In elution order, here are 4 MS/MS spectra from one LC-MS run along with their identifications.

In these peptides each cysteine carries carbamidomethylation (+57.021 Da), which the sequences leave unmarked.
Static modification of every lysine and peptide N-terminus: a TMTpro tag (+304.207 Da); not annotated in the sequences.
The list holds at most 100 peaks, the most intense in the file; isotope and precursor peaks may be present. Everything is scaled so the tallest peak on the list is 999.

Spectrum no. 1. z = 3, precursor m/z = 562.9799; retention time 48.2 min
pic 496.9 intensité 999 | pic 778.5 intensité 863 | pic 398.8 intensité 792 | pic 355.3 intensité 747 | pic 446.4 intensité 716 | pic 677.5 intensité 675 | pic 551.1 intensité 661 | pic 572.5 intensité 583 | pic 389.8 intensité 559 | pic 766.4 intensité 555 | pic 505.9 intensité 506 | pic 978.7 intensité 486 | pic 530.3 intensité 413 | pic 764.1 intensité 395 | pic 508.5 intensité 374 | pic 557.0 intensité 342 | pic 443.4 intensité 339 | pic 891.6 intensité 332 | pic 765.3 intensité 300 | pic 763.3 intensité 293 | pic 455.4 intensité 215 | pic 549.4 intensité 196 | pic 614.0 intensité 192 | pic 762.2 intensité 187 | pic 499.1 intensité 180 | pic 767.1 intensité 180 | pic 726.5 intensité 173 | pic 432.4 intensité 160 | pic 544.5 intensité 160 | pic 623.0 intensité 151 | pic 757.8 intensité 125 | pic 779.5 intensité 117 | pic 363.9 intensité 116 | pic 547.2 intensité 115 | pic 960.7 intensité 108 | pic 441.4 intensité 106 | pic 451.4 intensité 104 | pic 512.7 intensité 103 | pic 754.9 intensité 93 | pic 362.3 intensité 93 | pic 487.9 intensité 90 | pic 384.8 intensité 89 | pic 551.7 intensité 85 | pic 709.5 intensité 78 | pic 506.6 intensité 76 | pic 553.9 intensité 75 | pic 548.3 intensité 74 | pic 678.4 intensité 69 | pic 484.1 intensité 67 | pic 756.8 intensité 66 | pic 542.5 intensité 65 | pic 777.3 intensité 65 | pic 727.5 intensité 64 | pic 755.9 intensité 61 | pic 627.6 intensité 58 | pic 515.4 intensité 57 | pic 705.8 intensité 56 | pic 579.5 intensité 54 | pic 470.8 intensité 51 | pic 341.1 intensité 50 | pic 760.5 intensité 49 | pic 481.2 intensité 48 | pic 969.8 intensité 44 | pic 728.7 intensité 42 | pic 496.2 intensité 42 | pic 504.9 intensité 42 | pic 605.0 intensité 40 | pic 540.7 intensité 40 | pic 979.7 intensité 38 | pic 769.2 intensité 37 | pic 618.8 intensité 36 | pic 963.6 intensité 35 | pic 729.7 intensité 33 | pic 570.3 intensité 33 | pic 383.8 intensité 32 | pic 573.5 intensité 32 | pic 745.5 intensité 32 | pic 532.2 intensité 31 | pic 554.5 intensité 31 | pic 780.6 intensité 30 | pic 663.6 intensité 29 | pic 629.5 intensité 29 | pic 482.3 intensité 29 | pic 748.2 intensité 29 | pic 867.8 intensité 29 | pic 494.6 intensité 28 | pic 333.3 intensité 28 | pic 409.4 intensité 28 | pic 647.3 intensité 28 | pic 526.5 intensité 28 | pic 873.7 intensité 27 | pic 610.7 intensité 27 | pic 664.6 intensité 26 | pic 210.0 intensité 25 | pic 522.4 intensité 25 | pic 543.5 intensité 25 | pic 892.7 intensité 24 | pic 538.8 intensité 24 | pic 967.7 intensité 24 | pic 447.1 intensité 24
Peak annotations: y4+ at 443.4, y5+ at 530.3, y6+ at 677.5, y7+ at 778.5, y7++ at 389.8, y8+ at 891.6, y8++ at 446.4, y9+ at 978.7, b1+ at 362.3, b3+ at 572.5, b4+ at 709.5, b4++ at 355.3, b5++ at 398.8, b6++ at 455.4, b7++ at 505.9, b9++ at 623.0, y10-H2O++ at 549.4, b2-H2O+ at 441.4, b3-H2O+ at 554.5, b7-H2O++ at 496.9, b9-H2O++ at 614.0, a3+ at 544.5, precursor-H2O+++ at 557.0, b3+ isotope at 573.5, y6+ isotope at 678.4, y7+ isotope at 779.5, y8+ isotope at 892.7, y9+ isotope at 979.7
ID: GPIHSLTFSPNGR (very strong)

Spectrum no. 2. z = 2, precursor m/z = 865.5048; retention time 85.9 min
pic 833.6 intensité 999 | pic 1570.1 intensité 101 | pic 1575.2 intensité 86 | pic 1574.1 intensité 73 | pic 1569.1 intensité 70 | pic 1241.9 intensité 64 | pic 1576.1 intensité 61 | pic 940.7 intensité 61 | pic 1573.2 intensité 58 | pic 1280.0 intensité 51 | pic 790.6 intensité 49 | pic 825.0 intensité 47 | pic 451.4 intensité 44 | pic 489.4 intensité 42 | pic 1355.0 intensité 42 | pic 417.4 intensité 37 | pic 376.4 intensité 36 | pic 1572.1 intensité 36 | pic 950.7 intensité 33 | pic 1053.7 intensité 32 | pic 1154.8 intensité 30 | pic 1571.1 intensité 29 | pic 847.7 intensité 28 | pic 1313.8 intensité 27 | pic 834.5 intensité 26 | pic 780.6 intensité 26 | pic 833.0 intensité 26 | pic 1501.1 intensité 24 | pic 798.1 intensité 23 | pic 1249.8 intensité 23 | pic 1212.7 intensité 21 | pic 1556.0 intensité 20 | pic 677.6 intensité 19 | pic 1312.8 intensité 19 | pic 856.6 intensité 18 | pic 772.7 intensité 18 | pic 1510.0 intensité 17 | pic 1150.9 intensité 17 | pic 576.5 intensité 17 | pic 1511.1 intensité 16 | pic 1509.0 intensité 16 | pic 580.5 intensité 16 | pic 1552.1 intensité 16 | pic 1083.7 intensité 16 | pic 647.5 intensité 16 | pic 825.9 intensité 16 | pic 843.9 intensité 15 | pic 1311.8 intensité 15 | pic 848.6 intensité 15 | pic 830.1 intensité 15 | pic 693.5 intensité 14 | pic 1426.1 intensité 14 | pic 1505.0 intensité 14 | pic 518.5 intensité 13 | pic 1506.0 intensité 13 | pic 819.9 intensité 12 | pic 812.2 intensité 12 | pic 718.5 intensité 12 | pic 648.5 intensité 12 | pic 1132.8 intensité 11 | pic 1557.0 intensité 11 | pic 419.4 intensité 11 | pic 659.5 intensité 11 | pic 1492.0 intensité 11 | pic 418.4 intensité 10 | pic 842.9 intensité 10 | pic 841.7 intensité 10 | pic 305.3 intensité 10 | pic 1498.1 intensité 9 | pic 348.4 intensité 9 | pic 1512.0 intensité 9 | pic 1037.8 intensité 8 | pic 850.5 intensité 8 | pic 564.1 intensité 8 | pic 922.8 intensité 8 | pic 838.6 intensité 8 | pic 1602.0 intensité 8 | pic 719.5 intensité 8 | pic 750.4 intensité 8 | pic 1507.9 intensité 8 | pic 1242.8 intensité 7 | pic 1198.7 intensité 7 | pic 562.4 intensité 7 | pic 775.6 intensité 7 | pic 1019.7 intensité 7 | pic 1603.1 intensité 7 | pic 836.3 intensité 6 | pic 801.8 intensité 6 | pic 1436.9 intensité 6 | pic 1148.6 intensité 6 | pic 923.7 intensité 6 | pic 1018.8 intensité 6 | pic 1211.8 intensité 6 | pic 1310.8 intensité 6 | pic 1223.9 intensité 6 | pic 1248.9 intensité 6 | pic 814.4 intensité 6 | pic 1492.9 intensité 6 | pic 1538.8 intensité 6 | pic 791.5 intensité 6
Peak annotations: y1+ at 451.4, y4+ at 780.6, y5+ at 940.7, y6+ at 1053.7, y7+ at 1154.8, y8+ at 1241.9, y9+ at 1355.0, b1+ at 376.4, b2+ at 489.4, b5+ at 790.6, b6+ at 950.7, b9+ at 1280.0, b5+ isotope at 791.5, y8+ isotope at 1242.8
ID: AISTICSLEK (very strong)

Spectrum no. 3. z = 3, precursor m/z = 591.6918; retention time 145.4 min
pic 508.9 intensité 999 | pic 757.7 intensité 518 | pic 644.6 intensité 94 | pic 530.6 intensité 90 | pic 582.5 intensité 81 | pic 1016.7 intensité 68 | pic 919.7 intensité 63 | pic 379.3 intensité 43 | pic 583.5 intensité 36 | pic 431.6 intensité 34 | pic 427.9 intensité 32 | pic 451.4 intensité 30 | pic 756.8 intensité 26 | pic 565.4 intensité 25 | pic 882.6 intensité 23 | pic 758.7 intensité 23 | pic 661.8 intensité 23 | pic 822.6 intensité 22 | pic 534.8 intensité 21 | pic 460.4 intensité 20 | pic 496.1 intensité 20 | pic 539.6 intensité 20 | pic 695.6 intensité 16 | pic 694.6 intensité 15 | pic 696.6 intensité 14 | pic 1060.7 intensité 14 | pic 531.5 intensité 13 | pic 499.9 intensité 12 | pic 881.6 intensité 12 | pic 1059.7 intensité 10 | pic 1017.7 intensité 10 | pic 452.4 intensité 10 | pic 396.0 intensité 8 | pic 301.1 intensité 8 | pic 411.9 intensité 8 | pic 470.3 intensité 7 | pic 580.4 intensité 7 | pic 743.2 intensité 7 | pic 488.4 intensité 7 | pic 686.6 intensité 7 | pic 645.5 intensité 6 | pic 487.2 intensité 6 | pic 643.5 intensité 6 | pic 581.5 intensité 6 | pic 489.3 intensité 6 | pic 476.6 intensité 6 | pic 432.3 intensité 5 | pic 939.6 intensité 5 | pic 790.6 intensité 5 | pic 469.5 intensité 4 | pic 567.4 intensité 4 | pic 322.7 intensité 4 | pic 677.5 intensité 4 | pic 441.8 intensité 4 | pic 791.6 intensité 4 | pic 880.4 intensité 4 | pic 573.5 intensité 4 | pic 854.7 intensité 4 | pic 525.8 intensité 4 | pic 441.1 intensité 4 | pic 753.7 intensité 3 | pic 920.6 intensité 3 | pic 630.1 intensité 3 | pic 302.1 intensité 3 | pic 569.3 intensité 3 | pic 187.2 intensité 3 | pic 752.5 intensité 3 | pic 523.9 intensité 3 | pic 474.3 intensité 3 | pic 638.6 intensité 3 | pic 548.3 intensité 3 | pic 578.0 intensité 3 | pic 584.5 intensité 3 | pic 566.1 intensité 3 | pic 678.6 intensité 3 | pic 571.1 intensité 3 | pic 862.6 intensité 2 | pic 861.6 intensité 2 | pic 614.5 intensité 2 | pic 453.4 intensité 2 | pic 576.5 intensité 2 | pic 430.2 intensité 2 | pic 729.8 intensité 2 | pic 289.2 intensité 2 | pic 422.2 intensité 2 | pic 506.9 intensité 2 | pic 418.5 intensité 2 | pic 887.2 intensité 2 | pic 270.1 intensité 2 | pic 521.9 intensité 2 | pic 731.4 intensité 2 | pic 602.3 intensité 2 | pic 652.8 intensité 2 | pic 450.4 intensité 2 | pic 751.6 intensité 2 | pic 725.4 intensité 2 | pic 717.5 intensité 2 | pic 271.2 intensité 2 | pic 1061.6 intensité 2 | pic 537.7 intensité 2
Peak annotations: y8+ at 822.6, y9+ at 919.7, y10+ at 1016.7, y10++ at 508.9, y11++ at 565.4, b3+ at 644.6, b4+ at 757.7, y9-H2O++ at 451.4, b3+ isotope at 645.5, b4+ isotope at 758.7, y9+ isotope at 920.6, y10+ isotope at 1017.7
ID: LLLLPPPSASSAFR (strong)

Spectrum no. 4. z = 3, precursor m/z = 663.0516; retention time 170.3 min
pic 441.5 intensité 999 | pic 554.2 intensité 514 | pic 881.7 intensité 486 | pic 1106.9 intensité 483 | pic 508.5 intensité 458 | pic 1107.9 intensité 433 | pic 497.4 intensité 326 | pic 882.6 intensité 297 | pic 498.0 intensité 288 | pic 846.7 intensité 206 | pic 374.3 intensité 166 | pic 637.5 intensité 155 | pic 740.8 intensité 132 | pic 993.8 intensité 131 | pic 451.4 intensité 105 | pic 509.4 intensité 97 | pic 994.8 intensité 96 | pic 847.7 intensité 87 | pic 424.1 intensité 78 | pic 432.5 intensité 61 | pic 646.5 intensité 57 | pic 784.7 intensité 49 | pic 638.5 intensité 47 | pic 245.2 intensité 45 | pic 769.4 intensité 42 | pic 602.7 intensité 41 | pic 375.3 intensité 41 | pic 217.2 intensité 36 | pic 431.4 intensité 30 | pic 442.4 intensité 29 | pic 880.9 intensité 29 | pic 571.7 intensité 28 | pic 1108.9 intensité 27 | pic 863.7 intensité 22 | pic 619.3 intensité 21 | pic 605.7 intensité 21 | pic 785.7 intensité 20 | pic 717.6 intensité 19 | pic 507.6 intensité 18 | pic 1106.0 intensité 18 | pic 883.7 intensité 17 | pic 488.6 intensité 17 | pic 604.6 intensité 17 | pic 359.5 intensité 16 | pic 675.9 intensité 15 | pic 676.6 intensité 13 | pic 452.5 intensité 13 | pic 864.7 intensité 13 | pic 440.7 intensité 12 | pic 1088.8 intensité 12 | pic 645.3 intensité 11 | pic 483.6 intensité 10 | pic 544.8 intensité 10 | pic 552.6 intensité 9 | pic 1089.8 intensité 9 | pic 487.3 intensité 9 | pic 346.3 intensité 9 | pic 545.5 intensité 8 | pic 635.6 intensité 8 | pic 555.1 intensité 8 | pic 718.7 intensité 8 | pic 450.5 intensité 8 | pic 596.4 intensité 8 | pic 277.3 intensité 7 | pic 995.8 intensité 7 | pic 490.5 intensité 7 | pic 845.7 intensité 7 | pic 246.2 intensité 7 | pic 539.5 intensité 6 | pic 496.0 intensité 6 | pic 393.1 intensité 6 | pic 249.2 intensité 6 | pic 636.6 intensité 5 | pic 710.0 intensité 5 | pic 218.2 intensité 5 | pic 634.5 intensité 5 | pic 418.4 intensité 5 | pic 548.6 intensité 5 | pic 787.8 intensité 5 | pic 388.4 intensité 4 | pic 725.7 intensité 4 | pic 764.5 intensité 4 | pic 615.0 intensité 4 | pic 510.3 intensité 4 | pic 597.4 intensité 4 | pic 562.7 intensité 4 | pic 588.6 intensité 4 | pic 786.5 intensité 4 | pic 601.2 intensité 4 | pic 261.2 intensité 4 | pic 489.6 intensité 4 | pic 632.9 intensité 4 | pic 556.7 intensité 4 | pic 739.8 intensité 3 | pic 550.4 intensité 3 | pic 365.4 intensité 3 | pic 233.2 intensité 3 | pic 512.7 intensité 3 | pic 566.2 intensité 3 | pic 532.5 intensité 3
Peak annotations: y1+ at 451.4, y2+ at 508.5, y3+ at 637.5, y4+ at 784.7, y5+ at 881.7, y5++ at 441.5, y6++ at 498.0, y7++ at 571.7, b5+ at 846.7, b6+ at 993.8, b6++ at 497.4, b7+ at 1106.9, b7++ at 554.2, b8++ at 602.7, b10++ at 740.8, y5-H2O+ at 863.7, y1+ isotope at 452.5, y2+ isotope at 509.4, y3+ isotope at 638.5, y4+ isotope at 785.7, b5+ isotope at 847.7, y5-H2O+ isotope at 864.7, y5+ isotope at 882.6
ID: IDALEFLPFEGK (very strong)

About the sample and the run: Sample organism: Homo sapiens. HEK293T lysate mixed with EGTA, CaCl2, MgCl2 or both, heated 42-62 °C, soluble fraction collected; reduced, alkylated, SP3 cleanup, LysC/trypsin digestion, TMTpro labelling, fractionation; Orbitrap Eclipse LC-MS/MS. Conditions of this sample: strain: HEK293T; material: cell lysate, soluble fraction after heating; treatment: thermal gradient 42-62 °C (PISA). The peptides come from proteins digested with trypsin. Instrument: Orbitrap Eclipse; fragmentation: CID. Fragment tolerance: 0.5 m/z.